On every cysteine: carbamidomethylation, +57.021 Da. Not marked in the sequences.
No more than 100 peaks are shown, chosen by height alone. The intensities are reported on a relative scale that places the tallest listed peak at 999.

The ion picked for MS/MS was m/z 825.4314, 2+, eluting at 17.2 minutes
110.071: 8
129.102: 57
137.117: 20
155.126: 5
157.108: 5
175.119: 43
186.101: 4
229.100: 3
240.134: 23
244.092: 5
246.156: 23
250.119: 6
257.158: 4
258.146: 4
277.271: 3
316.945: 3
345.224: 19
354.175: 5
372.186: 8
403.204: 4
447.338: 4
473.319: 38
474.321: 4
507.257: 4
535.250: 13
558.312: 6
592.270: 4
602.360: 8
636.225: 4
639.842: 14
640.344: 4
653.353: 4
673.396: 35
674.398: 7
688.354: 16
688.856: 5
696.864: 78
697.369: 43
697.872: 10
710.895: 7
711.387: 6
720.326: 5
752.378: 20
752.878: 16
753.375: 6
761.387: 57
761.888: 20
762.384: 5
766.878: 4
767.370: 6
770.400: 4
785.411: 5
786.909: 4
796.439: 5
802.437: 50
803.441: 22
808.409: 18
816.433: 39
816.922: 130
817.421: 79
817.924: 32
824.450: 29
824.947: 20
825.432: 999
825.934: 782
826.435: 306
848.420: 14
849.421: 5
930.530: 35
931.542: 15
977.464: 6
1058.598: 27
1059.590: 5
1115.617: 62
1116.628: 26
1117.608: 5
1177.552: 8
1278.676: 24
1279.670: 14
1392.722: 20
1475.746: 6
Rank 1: KENYGQKEAEKVAR
Confidence: 99%
Modifications: none; Theoretical neutral mass: 1648.8533 Da; Precursor mass error: -3.1 ppm; Bond coverage: 13 of 13; Source protein: Farnesyl pyrophosphate synthase (FDPS, P14324); Position in protein: 353-366; Organism: Homo sapiens; Observed mass: 1648.848 Da
Assigned peaks: 175.12 = y_1 | 246.16 = y_2 | 345.22 = y_3 | 473.32 = y_4 | 602.36 = y_5 | 673.40 = y_6 | 802.44 = y_7 | 930.53 = y_8 | 1058.60 = y_9 | 1115.62 = y_10 | 558.31 = y_10++ | 1278.68 = y_11 | 639.84 = y_11++ | 1392.72 = y_12 | 696.86 = y_12++ | 761.39 = y_13++ | 258.15 = b_2 | 372.19 = b_3 | 535.25 = b_4 | 592.27 = b_5 | 720.33 = b_6 | 848.42 = b_7 | 977.46 = b_8 | 1177.55 = b_10 | 1475.75 = b_13 | 157.11 = y_1-H2O | 785.41 = y_7-NH3 | 688.35 = y_12-NH3++ | 752.38 = y_13-H2O++ | 240.13 = b_2-H2O | 354.18 = b_3-H2O | 507.26 = a_4 | 816.43 = precursor-H2O++ | 816.92 = precursor-NH3++ | 825.43 = precursor++ | 244.09 = EN internal | 257.16 = QK internal | 474.32 = y_4 13C | 640.34 = y_11++ 13C | 674.40 = y_6 13C | 688.86 = y_12-NH3++ 13C | 697.37 = y_12++ 13C | 697.87 = y_12++ 13C2 | 752.88 = y_13-H2O++ 13C | 753.38 = y_13-H2O++ 13C2 | 761.89 = y_13++ 13C | 762.38 = y_13++ 13C2 | 803.44 = y_7 13C | 817.42 = precursor-NH3++ 13C | 817.92 = precursor-NH3++ 13C2 | 825.93 = precursor++ 13C | 826.44 = precursor++ 13C2 | 849.42 = b_7 13C | 1116.63 = y_10 13C | 1279.67 = y_11 13C

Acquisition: Organism: Homo sapiens. Experimental condition: material: cell lysate; method: SILAC, Q Exactive; silac pair: MCF-10A vs MCF-7. Method used for fragmentation: HCD.